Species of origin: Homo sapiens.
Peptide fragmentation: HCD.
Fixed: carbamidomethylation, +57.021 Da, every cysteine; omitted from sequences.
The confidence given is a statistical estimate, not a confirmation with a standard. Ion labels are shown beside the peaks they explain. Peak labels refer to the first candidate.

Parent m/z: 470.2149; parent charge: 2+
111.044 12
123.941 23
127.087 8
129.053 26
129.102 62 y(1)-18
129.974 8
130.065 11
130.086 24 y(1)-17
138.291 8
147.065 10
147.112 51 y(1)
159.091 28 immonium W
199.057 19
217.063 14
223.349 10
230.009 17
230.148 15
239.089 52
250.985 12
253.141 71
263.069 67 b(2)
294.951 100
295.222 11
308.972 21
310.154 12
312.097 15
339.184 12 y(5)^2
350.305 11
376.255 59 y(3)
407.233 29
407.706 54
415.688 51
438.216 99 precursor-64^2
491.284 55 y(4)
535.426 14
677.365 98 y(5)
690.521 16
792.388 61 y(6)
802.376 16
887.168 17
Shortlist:
- M[Oxidation]DWDTKK 99%
Elemental formula: C40H62N10O14S
Calculated mass: 938.4168 Da
Matched intensity: 47%
Cleavages seen: 5 of 6